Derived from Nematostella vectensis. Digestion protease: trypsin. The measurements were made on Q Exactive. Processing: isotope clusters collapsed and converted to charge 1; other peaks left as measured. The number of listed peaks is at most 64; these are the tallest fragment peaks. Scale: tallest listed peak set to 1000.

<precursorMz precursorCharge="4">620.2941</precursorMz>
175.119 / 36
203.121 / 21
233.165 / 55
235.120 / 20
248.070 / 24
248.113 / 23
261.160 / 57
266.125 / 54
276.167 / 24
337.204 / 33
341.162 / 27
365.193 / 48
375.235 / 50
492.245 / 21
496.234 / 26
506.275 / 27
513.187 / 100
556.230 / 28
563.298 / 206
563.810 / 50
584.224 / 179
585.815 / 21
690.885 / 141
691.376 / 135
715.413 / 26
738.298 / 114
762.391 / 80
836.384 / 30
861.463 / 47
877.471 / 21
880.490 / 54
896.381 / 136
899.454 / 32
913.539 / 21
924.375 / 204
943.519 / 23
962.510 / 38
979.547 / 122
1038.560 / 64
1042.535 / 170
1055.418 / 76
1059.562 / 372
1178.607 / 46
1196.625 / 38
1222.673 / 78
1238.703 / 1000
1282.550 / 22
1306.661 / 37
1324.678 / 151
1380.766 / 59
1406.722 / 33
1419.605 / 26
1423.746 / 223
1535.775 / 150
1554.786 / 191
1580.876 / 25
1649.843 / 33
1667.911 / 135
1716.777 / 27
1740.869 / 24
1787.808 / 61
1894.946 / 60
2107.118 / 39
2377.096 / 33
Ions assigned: 1059.562 is y10 | 1423.746 is y14 | 563.298 is y5 | 924.375 is b8 | 1554.786 is y15 | 584.224 is b5 | 1042.535 is y10-NH3 | 1324.678 is y13 | 896.381 is a8 | 738.298 is b7 | 513.187 is b4 | 762.391 is y7 | 1055.418 is b9 | 1787.808 is b17 | 1894.946 is y18 | 266.125 is internal GAH | 375.235 is y3 | 365.193 is internal VGAH | 861.463 is y8 | 1178.607 is y11-H2O | 1196.625 is y11 | 962.510 is y9 | 1306.661 is y13-H2O | 175.119 is y1 | 1406.722 is y14-NH3 | 899.454 is y17(2+) | 556.230 is a5 | 1716.777 is b16 | 506.275 is y4 | 341.162 is internal PGW | 1419.605 is b13 | 276.167 is y2 | 1740.869 is y16 | 1282.550 is b12 | 235.120 is internal HP
Leading candidate: (+57.02)-C(+57.02)GTHAPGWMVGAHPTVAQGMVTR (possible); or C(+57.02)GTH(+57.02)APGWMVGAHPTVAQGMVTR (unlikely)
Positional isomers that this scan does not fully resolve.